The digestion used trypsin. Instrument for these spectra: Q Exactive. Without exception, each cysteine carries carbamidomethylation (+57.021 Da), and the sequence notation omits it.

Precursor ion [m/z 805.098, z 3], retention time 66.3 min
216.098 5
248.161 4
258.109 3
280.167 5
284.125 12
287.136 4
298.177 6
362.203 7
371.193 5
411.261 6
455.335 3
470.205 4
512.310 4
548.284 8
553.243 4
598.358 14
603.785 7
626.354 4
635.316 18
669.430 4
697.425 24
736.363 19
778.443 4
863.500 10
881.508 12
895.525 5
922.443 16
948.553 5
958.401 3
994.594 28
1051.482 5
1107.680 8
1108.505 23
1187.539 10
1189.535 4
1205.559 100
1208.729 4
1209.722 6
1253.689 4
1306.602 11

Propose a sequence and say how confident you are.
VKQEIVPSLLTPGEWTSWNTK
Confidence in the match: 0.99
Close rivals: none

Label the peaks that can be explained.
y2 (248.161) | y3 (362.203) | y4 (548.284) | y5 (635.316) | y6 (736.363) | y7 (922.443) | y8 (1051.482) | y9 (1108.505) | y10 (1205.559) | y11 (1306.602) | b5 (598.358) | b6 (697.425) | b8 (881.508) | b9 (994.594) | b10 (1107.680) | b11 (1208.729) | y10-18 (1187.539) | b8-18 (863.500) | a6 (669.430) | internal QE (258.109) | internal PSL-18 (280.167) | internal PGE (284.125) | internal PSL (298.177) | internal QEI (371.193) | internal PSLL (411.261) | internal PGEW (470.205) | internal PSLLT (512.310) | b11+i (1209.722)
Probable co-eluting peptide: TNAAGTFGIGNVFTLK, charge 2, m/z 805.93; its peaks: b2 (216.098) | b3 (287.136) | y7 (778.443) | y9 (948.553) | y12 (1253.689)